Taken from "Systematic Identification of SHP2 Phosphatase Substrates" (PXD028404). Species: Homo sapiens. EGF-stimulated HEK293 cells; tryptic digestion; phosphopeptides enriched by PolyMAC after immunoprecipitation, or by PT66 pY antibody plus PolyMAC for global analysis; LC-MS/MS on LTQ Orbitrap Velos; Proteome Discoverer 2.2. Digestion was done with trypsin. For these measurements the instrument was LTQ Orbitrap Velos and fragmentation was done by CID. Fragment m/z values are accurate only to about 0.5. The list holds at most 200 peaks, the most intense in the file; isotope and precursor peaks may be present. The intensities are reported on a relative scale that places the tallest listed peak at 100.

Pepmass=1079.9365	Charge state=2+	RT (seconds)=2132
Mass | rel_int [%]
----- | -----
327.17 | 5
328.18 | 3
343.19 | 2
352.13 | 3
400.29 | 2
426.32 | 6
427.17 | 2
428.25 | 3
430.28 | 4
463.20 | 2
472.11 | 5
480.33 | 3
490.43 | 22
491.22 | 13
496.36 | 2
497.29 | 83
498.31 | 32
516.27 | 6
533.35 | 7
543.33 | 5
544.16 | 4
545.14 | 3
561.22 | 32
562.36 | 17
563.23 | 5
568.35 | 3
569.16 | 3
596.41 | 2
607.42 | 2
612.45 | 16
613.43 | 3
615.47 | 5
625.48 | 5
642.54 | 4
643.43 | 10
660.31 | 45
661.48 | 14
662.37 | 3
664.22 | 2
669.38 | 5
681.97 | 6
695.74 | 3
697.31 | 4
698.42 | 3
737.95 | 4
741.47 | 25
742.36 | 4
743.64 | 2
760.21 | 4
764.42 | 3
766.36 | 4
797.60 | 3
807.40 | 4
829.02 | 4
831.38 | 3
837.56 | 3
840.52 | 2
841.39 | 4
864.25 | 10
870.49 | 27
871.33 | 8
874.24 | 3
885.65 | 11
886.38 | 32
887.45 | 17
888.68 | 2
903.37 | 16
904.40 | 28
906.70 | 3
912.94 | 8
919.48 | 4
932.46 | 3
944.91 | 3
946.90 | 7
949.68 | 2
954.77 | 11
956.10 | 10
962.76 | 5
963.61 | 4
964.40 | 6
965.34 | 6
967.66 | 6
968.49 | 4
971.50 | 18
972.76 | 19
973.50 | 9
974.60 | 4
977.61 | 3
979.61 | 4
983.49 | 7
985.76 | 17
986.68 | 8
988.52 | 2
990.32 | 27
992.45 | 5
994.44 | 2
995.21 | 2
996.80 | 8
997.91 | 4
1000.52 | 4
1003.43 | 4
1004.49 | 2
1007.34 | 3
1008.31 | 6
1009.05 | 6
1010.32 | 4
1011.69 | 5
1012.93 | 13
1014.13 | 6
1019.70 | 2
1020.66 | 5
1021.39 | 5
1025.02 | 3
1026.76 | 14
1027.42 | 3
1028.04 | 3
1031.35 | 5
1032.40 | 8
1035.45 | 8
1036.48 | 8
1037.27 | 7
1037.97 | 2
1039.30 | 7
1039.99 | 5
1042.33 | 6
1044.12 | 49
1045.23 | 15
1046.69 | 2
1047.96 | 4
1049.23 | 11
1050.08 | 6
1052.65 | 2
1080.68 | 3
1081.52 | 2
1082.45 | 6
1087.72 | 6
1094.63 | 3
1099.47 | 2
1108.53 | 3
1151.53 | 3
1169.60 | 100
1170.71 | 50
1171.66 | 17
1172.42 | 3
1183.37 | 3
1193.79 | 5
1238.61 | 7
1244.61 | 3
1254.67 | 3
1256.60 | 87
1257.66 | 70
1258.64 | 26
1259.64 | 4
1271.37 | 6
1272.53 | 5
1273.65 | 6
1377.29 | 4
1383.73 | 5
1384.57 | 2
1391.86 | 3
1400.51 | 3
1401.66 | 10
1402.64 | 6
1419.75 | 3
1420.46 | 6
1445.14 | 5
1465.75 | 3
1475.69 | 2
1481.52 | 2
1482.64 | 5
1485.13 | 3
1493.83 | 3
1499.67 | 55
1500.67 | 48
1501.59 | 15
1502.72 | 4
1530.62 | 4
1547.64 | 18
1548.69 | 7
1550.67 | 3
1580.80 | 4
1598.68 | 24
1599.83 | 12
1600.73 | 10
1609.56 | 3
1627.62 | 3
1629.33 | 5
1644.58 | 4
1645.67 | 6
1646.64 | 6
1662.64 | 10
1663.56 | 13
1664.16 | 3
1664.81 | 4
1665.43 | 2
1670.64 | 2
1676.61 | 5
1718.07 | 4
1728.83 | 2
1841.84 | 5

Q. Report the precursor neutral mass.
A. 2157.858 Da, calculated as (m/z − 1.00728) × 2.

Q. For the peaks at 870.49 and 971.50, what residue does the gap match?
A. gap=101.01; residue=threonine (T); residue mass=101.05

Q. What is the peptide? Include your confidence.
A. (ac)-M(ox)ENGAVY(ph)SPTTEEDPGPAR
ID confidence: 0.99

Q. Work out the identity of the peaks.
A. y3 (343.19) | y4 (400.29) | y5 (497.29) | y6 (612.45) | y7 (741.47) | y8 (870.49) | y9 (971.50) | y11 (1169.60) | y12 (1256.60) | y13 (1499.67) | y14 (1598.68) | y16^2 (864.25) | y18^2 (985.76) | b5 (561.22) | b6 (660.31) | b7 (903.37) | b8 (990.32) | b13 (1547.64) | b14 (1662.64) | y5-NH3 (480.33) | y12-H2O (1238.61) | y13-NH3 (1482.64) | b4-H2O (472.11) | b5-H2O (543.33) | b6-NH3 (643.43) | b7-NH3 (886.38) | b13-NH3 (1530.62) | b14-H2O (1644.58) | b14-NH3 (1645.67) | y5 13C (498.31) | y6 13C (613.43) | b6 13C (661.48) | y7 13C (742.36) | y8 13C (871.33) | b7-NH3 13C (887.45) | y11 13C (1170.71) | y12 13C (1257.66) | y13 13C (1500.67) | b13 13C (1548.69) | y14 13C (1599.83) | b14-NH3 13C (1646.64)